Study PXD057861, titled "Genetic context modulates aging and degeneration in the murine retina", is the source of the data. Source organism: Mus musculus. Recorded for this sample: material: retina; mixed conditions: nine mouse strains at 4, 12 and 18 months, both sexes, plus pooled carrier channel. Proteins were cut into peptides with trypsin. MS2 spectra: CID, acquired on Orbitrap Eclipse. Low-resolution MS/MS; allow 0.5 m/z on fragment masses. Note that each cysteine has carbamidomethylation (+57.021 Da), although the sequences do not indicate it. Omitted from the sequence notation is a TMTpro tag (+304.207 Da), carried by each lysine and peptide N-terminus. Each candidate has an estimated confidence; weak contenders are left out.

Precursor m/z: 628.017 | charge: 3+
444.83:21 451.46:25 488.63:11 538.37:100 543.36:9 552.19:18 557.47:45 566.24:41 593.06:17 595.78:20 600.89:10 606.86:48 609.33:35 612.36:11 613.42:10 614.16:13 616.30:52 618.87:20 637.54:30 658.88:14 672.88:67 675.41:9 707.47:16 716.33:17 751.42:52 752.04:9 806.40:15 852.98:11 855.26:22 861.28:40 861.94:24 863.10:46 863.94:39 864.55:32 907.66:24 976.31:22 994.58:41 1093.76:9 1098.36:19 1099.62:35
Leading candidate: EQLMTSHNVSK
Assignment confidence: near certain, 99%
Calculated mass: 1881.0275 Da | Bond coverage: 8 of 10 | Protein's organism: Mus musculus
Fragment ions: 444.83 y5^2, 451.46 y1, 488.63 y6^2, 538.37 y2, 557.47 b7-H2O^2, 566.24 b7^2, 637.54 y3, 672.88 b9^2, 675.41 b3, 707.47 b10-H2O^2, 751.42 y4, 806.40 b4, 907.66 b5, 994.58 b6